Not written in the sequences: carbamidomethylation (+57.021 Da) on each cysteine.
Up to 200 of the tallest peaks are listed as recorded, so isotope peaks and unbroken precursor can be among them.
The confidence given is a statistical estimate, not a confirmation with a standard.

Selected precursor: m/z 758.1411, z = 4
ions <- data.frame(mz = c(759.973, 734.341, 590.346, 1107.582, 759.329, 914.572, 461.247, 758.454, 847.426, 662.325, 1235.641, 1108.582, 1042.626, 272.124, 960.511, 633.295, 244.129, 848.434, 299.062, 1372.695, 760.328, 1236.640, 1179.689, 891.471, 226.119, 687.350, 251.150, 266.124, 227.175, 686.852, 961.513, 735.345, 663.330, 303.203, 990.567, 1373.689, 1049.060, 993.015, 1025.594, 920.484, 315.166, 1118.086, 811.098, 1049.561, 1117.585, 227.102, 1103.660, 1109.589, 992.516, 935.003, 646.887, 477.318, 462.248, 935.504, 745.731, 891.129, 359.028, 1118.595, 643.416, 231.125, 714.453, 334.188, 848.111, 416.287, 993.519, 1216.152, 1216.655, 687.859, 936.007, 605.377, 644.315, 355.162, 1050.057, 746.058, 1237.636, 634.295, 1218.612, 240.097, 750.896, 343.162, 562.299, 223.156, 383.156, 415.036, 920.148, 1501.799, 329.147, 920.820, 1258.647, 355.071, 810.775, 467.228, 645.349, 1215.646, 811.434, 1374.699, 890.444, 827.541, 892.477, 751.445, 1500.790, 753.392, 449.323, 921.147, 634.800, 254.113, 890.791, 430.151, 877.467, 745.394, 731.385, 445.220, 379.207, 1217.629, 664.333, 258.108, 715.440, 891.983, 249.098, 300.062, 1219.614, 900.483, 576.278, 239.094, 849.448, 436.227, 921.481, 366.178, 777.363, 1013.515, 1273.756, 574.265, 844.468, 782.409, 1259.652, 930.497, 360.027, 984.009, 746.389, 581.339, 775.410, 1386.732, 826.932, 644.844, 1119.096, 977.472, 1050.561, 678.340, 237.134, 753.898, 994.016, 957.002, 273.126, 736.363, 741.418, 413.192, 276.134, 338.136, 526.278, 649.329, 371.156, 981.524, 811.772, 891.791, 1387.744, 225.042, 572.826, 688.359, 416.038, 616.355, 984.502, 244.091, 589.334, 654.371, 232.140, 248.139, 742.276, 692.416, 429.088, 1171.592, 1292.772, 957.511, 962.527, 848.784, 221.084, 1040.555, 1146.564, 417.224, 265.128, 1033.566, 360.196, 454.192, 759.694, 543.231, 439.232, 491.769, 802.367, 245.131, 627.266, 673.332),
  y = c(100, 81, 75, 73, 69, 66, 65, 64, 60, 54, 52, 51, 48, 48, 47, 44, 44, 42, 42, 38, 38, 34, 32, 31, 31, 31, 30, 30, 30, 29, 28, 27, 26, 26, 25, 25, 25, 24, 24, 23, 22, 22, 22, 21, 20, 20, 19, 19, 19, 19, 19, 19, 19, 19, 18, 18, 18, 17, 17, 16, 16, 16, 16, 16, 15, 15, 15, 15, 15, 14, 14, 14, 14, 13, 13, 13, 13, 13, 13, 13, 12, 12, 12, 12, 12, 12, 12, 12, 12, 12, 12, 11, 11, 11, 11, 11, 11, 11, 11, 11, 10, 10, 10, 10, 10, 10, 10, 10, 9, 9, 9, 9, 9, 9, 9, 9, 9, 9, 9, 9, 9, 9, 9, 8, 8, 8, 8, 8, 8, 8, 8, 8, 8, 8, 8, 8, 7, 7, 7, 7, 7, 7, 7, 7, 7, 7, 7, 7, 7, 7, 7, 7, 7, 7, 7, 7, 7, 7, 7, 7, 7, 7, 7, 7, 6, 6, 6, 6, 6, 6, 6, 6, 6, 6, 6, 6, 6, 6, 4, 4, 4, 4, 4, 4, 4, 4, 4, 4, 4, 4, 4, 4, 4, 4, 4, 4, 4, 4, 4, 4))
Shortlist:
#1 N[Deamidated]GVAQEPVHLDSPAIKHQFLLTGDTQGR (confidence 0.99)
PTMs: deamidation on N1
Theoretical neutral mass: 3028.5366 Da
Error: -0.4 ppm
Bonds covered: 19 of 27
Protein: Alpha-1B-glycoprotein (A1BG, P04217)
Position in protein: 63-90
Measured neutral mass: 3028.535 Da
Peak identities:
y7: 734.341
y10: 1107.582
y4: 461.247
y8: 847.426
y11: 1235.641
y10 M+1: 1108.582
b3: 272.124
y9: 960.511
y6: 633.295
a3: 244.129
y8 M+1: 848.434
y12: 1372.695
y11 M+1: 1236.640
b25+++ M+2: 891.471
y12++ M+1: 687.350
y12++: 686.852
y9 M+1: 961.513
y7 M+1: 735.345
y12 M+1: 1373.689
y19++: 1049.060
y18++ M+1: 993.015
y25+++ M+1: 920.484
a4: 315.166
y20++ M+1: 1118.086
y19++ M+1: 1049.561
y20++: 1117.585
y10 M+2: 1109.589
y18++: 992.516
y17++: 935.003
y4 M+1: 462.248
y17++ M+1: 935.504
y20+++ M+1: 745.731
b25+++ M+1: 891.129
y20++ M+2: 1118.595
y4++: 231.125
PVH internal: 334.188
y18++ M+2: 993.519
y22++ M+1: 1216.152
y22++ M+2: 1216.655
y17++ M+2: 936.007
QEP internal: 355.162
y19++ M+2: 1050.057
y11 M+2: 1237.636
y6 M+1: 634.295
y11-NH3: 1218.612
y13++: 750.896
b4: 343.162
PVHLD internal: 562.299
y25+++: 920.148
y13 M+1: 1501.799
AQE internal: 329.147
y25+++ M+2: 920.820
y22+++: 810.775
b9++: 467.228
y22++: 1215.646
y12 M+2: 1374.699
y13: 1500.790
y25+++ M+3: 921.147
b3-H2O: 254.113
b25+++: 890.791
y20+++: 745.394
y11-H2O: 1217.629
y11-NH3 M+1: 1219.614
y5: 576.278
HLD internal: 366.178
y18-NH3++: 984.009
y20++ M+3: 1119.096
y19++ M+3: 1050.561
y12-NH3++: 678.340
y18++ M+3: 994.016
b3 M+1: 273.126
HQF internal: 413.192
HQFL internal: 526.278
PVHLDS internal: 649.329
DSPA internal: 371.156
y18-NH3++ M+1: 984.502
y2: 232.140
y19-NH3++: 1040.555
y3: 360.196
b5-NH3: 454.192
a3 M+1: 245.131

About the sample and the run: Species sampled: Homo sapiens. Sample conditions: material: lung tissue; clinical group: adjacent non-tumor lung; method: label-free LC-MS/MS, Q Exactive, basic reversed-phase fractionation; fraction: bRPLC fraction 11. Protease: trypsin. Fragmentation technique: HCD.